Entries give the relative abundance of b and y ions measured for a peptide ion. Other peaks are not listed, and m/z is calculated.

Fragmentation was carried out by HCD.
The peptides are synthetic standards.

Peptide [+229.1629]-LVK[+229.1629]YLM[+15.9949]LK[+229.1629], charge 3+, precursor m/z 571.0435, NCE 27
538.368 <100> b5^2+
481.826 <61> b4^2+
400.294 <48> b3^2+
343.254 <45> b1
636.395 <45> y3
611.885 <40> b6^2+
376.276 <37> y1
668.427 <29> b7^2+
684.938 <28> y7^2+
635.404 <25> y6^2+
489.360 <23> y2
442.323 <16> b2
749.479 <10> y4

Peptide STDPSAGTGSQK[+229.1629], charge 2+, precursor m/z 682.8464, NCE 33
531.293 <100> y9^2+
806.457 <68> y6
648.388 <44> y4
749.435 <24> y5
877.494 <23> y7
376.276 <17> y1
591.366 <15> y3
1061.579 <15> y9
964.526 <14> y8
504.334 <13> y2
559.236 <11> b6
588.807 <10> y10^2+
304.114 <9> b3
616.257 <5> b7
401.167 <4> b4
439.251 <4> y7^2+
717.305 <4> b8
482.767 <3> y8^2+
488.199 <3> b5
189.087 <2> b2
403.732 <1> y6^2+
774.326 <1> b9

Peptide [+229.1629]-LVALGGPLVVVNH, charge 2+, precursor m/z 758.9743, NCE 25
270.120 <100> y2
156.077 <79> y1
369.188 <57> y3
1247.829 <46> b11
1049.692 <45> b9
1148.760 <44> b10
468.257 <33> y4
1361.872 <31> b12
950.624 <25> b8
626.444 <24> b4
740.487 <24> b6
343.254 <17> b1
442.323 <17> b2
513.360 <14> b3
683.465 <11> b5
891.505 <11> y9
1075.626 <7> y11
567.325 <6> y5
1174.694 <6> y12
1004.589 <5> y10
777.462 <4> y7
834.483 <4> y8
837.540 <1> b7

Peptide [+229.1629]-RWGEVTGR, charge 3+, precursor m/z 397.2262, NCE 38
333.188 <100> y3
379.711 <80> b4^2+
432.257 <73> y4
175.119 <59> y1
618.321 <34> y6
232.140 <28> y2
193.639 <21> b1^2+
804.400 <21> y7
508.280 <18> b7^2+
561.299 <17> y5
429.245 <16> b5^2+
479.769 <12> b6^2+
315.190 <10> b3^2+
386.271 <9> b1
758.415 <8> b4
167.098 <3> y3^2+
216.632 <3> y4^2+
629.372 <2> b3
857.483 <2> b5
402.704 <1> y7^2+

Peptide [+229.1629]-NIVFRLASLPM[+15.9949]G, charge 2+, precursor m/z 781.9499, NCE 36
320.127 <100> y3
622.390 <71> b9^2+
565.848 <63> b8^2+
344.213 <57> b1
670.916 <47> b10^2+
1243.772 <42> b9
457.297 <40> b2
556.366 <36> b3
223.075 <23> y2
1130.688 <19> b8
522.332 <14> b7^2+
1106.603 <13> y10
703.434 <12> b4
744.434 <12> b11^2+
486.813 <10> b6^2+
859.535 <8> b5
1219.687 <6> y11

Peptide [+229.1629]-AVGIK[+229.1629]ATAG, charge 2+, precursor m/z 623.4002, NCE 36
301.207 <100> b1
499.842 <82> b6^2+
464.323 <67> b5^2+
400.276 <60> b2
846.525 <52> y7
570.381 <40> b4
945.593 <37> y8
457.297 <34> b3
676.419 <33> y5
550.366 <19> b7^2+
789.503 <8> y6
585.884 <5> b8^2+

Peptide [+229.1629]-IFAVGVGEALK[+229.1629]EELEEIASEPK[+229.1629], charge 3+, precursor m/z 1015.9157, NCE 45
473.328 <100> y2
343.254 <65> b1
490.323 <63> b2
561.360 <55> b3
376.276 <36> y1
660.428 <29> b4
717.450 <25> b5
1002.582 <19> b8
689.403 <14> y4
816.518 <13> b6
873.540 <13> b7
760.440 <11> y5
1073.619 <11> b9
772.484 <8> b11^2+
901.527 <7> b13^2+
1143.653 <7> b17^2+
1022.590 <6> b15^2+
1186.703 <6> b10
602.371 <5> y3

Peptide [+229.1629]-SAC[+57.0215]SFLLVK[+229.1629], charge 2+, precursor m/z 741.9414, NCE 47
376.276 <100> y1
635.302 <83> b4
782.370 <83> b5
317.202 <65> b1
548.270 <53> b3
388.239 <46> b2
475.344 <35> y2
895.455 <35> b6
588.428 <19> y3
1008.539 <9> b7
701.512 <6> y4

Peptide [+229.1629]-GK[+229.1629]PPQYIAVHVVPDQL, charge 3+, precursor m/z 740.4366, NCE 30
706.937 <100> b9^2+
472.240 <77> y4
775.466 <69> b10^2+
657.403 <61> b8^2+
825.001 <34> b11^2+
874.535 <26> b12^2+
621.884 <15> b7^2+
260.160 <13> y2
571.309 <10> y5
1412.867 <10> b9
375.187 <8> y3
565.342 <8> b6^2+
644.450 <7> b2
1313.798 <7> b8
483.810 <5> b5^2+
322.728 <3> b2^2+
132.102 <2> y1

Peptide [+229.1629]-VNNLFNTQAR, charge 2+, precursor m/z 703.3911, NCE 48
175.119 <100> y1
557.324 <98> b3
329.239 <53> b1
443.282 <48> b2
670.409 <36> b4
246.156 <20> y2
374.215 <14> y3
475.262 <10> y4
817.477 <10> b5
589.305 <6> y5
736.374 <6> y6
931.520 <5> b6
1077.544 <4> y9
849.458 <3> y7
963.501 <2> y8
1231.663 <1> b9

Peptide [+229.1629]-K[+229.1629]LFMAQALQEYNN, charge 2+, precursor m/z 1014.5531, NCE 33
624.881 <100> b7^2+
809.973 <73> b10^2+
745.452 <67> b9^2+
681.423 <62> b8^2+
589.362 <48> b6^2+
1248.754 <21> b7
1177.717 <19> b6
1361.838 <16> b8
247.104 <14> y2
587.428 <14> b1
1049.658 <13> b5
978.621 <11> b4
847.581 <10> b3
891.505 <9> b11^2+
700.512 <8> b2
410.167 <7> y3
948.526 <7> b12^2+
1489.896 <6> b9
133.061 <3> y1
1618.939 <3> b10
539.210 <2> y4
667.268 <2> y5

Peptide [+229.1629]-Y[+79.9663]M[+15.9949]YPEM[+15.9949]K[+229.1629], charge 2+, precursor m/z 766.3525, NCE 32
749.406 <100> y4
376.276 <81> y1
473.200 <80> b1
783.299 <72> b3
523.311 <50> y2
620.235 <42> b2
1009.394 <36> b5
912.470 <17> y5
1156.429 <10> b6
652.354 <8> y3
1059.505 <7> y6
375.207 <3> y4^2+

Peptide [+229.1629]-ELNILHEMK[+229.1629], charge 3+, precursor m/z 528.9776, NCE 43
586.340 <100> b3
507.316 <38> y2
699.424 <32> b4
636.359 <31> y3
376.276 <27> y1
472.297 <24> b2
359.213 <22> b1
387.212 <11> y4^2+
773.418 <11> y4
812.508 <11> b5
475.287 <2> b6^2+
539.808 <1> b7^2+
886.502 <1> y5